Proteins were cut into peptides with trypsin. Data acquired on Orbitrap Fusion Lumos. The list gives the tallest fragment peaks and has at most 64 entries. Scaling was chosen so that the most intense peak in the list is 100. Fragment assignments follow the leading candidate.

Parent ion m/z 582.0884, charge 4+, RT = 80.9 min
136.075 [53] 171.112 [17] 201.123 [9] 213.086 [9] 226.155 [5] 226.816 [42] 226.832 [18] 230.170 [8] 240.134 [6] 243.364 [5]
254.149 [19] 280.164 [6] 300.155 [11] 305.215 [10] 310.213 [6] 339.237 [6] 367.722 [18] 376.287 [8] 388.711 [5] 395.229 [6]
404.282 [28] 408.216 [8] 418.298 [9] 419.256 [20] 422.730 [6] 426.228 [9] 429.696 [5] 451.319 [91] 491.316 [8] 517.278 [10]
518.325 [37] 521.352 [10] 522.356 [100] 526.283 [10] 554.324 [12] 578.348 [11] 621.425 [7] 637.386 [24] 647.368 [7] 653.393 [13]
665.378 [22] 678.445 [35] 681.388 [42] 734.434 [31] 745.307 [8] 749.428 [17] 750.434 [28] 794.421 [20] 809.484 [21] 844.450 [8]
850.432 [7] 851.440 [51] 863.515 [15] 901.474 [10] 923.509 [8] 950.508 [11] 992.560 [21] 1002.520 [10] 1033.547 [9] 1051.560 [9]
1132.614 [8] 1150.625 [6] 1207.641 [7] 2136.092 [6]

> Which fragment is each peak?
451.319 = y1; 522.356 = y2; 621.425 = y3; 678.445 = y4; 809.484 = y5; 404.282 = b1; 491.316 = b2; 578.348 = b3; 665.378 = b4; 794.421 = b5; 851.440 = b6; 950.508 = b7; 1051.560 = b8; 1150.625 = b9; 1207.641 = b10; 647.368 = b4-H2O; 1033.547 = b8-H2O; 1132.614 = b9-H2O; 376.287 = a1; 637.386 = a4; 171.112 = VA internal; 201.123 = VT internal; 254.149 = VGP internal; 310.213 = PVL internal; 305.215 = whole tag

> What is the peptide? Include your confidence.
(+304.21)-VSSSEGVTVGPVLMGVAK(+304.21)
Certainty: 99%
Also possible: none

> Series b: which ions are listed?
b1, b2, b3, b4, b5, b6, b7, b8, b9 and b10.

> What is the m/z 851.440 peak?
At m/z 851.440: b6, corresponding to the first 6 residues (VSSSEG), charge 1+.